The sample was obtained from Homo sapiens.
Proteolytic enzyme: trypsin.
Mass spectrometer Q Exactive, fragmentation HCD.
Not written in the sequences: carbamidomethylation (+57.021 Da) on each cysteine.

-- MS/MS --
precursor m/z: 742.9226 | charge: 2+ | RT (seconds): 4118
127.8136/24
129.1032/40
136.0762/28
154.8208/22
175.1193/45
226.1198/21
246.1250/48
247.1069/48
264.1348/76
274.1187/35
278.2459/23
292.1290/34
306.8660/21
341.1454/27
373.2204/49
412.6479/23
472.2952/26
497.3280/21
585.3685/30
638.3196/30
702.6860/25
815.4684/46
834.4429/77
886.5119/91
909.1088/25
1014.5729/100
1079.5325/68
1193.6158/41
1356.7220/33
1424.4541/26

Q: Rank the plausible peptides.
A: KDNIQAMVIVPTR
Confidence in the match: confident, 99%

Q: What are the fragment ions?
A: [(175.12, "y1"), (373.22, "y3"), (472.30, "y4"), (585.37, "y5"), (815.47, "y7"), (886.51, "y8"), (1014.57, "y9"), (1356.72, "y12"), (226.12, "b2-H2O"), (341.15, "b3-NH3")]

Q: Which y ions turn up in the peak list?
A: y1, y3, y4, y5, y7, y8, y9 and y12.

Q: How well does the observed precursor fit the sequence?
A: Theoretical m/z 742.9163; mass error +8.5 ppm.